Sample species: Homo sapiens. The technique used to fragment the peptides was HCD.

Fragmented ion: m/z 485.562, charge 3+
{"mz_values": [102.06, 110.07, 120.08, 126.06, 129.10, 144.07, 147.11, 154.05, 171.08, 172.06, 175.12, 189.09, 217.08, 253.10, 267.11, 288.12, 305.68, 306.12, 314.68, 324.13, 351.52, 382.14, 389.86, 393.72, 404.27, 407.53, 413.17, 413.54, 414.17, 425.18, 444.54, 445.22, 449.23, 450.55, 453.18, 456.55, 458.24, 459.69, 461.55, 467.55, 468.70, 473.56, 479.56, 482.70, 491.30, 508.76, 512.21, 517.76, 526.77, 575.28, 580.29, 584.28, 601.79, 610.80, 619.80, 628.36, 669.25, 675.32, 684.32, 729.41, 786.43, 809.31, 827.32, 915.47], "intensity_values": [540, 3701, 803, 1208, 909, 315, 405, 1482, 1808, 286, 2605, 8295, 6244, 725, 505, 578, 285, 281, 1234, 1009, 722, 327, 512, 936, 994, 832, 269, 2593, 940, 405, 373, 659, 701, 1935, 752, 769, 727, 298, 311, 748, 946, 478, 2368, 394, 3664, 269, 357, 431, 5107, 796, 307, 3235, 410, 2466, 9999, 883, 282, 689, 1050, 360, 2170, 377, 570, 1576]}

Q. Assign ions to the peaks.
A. 175.12 (y(1)) | 404.27 (y(3)) | 491.30 (y(4)) | 628.36 (y(5)) | 314.68 (y(5)++) | 729.41 (y(6)) | 786.43 (y(7)) | 393.72 (y(7)++) | 915.47 (y(8)) | 458.24 (y(8)++) | 526.77 (y(9)++) | 584.28 (y(10)++) | 389.86 (y(10)+++) | 619.80 (y(11)++) | 413.54 (y(11)+++) | 684.32 (y(12)++) | 456.55 (y(12)+++) | 217.08 (b(2)) | 288.12 (b(3)) | 669.25 (b(6)) | 827.32 (b(8)) | 482.70 (b(9)++) | 305.68 (y(5)-H2O++) | 449.23 (y(8)-H2O++) | 517.76 (y(9)-H2O++) | 575.28 (y(10)-H2O++) | 610.80 (y(11)-H2O++) | 675.32 (y(12)-H2O++) | 809.31 (b(8)-H2O) | 189.09 (a(2)) | 479.56 (precursor-H2O+++) | 253.10 (DH internal) | 267.11 (HE internal) | 324.13 (ADH internal) | 382.14 (DHE internal) | 425.18 (HEGT internal) | 453.18 (EADH internal) | 102.06 (imm E) | 110.07 (imm H)

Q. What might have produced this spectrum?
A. SEADHEGTHSTKR, probability 0.99